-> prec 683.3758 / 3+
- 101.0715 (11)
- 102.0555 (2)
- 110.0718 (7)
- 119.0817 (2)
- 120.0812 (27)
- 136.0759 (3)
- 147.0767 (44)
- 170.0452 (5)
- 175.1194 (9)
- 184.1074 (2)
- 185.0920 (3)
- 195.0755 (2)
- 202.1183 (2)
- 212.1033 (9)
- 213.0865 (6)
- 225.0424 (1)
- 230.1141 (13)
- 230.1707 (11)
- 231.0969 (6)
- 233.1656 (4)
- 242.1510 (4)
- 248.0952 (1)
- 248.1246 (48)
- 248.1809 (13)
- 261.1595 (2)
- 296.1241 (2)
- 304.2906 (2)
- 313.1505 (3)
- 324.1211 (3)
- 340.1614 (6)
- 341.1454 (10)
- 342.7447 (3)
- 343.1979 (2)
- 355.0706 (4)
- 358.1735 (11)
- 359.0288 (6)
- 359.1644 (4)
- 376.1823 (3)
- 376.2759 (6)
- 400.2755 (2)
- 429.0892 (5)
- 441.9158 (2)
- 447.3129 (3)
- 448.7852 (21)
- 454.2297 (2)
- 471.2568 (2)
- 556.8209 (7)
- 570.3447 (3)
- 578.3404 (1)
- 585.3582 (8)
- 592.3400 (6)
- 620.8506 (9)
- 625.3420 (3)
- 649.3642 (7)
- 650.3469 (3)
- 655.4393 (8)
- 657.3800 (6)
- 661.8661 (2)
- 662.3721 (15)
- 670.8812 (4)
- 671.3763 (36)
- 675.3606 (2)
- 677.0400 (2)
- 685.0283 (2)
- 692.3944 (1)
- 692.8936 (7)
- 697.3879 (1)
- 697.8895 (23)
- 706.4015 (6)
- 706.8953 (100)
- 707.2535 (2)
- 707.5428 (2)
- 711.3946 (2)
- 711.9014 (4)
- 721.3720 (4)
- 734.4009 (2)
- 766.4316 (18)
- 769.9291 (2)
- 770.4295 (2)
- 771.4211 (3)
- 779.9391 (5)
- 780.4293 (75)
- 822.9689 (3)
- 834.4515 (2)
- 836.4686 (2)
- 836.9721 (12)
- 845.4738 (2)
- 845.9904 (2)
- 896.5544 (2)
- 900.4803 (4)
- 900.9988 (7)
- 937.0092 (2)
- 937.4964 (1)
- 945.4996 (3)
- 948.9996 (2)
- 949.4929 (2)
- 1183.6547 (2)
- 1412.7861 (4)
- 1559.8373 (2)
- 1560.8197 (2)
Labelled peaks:
147.0767  y1 +Q
248.1246  y2 +T
376.1823  y3 +Q
342.7447  b2++ +(tmt)-PK(tmt)
896.5544  b4 +PD
448.7852  b4++
556.8209  b6++ +SE
592.3400  b7++ +A
620.8506  b8++ +G
671.3763  b9++ +T
1412.7861  b10 +A
706.8953  b10++
1559.8373  b11 +F
780.4293  b11++
836.9721  b12++ +I
900.9988  b13++ +Q
230.1141  y2-H2O
231.0969  y2-NH3
358.1735  y3-H2O
471.2568  y4-H2O
662.3721  b9-H2O++
697.8895  b10-H2O++
771.4211  b11-H2O++
185.0920  int PD-CO
213.0865  int PD
233.1656  int FI-CO
242.1510  int IQ
261.1595  int FI
343.1979  int IQT
570.3447  int K(tmt)PD
657.3800  int K(tmt)PDS
101.0715  immonium Q
102.0555  immonium E
120.0812  immonium F
230.1707  whole tag
Ranking:
- (tmt)-PK(tmt)PDSEAGTAFIQTQ | very strong, 99%
Molecular formula: C85[13C]8H148N20[15N]2O29
Mass error: +3.1 ppm
Matched intensity: 69%
Bonds covered: 11 of 14
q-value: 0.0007
Measured neutral mass: 2047.106 Da
Termini: one end was not made by the enzyme

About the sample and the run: The analysed material came from Rattus norvegicus. Experimental condition: material: adenohypophysis; multiplexed conditions: negative control and GnRH (gonadorelin) treated. Digestion of the proteins employed trypsin. Spectra from Q Exactive HF, fragmentation method HCD.